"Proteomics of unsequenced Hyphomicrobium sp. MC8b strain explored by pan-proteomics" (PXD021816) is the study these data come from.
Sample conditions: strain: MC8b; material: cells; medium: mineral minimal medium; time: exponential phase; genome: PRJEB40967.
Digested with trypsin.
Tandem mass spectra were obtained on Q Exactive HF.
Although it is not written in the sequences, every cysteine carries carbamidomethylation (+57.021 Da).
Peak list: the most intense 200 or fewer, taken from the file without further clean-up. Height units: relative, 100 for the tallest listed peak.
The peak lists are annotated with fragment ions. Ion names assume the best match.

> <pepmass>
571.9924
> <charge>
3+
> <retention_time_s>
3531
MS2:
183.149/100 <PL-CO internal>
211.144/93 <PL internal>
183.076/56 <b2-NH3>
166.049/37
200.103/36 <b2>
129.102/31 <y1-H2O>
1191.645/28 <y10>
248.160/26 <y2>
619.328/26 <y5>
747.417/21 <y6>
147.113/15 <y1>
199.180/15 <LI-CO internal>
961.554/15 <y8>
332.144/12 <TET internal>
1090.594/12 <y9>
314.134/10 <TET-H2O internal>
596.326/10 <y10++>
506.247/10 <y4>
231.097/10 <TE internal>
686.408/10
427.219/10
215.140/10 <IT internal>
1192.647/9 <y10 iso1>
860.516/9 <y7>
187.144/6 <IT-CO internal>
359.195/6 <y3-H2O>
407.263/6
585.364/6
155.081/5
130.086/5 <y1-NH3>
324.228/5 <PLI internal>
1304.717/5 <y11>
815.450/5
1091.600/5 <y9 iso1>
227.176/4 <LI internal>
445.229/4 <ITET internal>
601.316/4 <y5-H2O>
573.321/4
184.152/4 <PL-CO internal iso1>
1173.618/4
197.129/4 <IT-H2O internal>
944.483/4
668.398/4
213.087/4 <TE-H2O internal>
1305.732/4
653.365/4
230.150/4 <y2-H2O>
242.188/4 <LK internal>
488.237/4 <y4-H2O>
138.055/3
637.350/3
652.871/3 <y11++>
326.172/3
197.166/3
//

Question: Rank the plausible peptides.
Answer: AQPLITETLKLEETK - 0.99

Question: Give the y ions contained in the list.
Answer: y1, y2, y4, y5, y6, y7, y8, y9, y10 and y11.

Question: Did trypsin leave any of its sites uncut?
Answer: Uncut after K10; total 1.

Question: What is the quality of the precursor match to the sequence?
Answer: Referenced to the computed m/z of 571.9926, the error is -0.4 ppm.

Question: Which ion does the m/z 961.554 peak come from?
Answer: Ion y8 is the peak at m/z 961.554: the last 8 residues (TLKLEETK), charge 1+.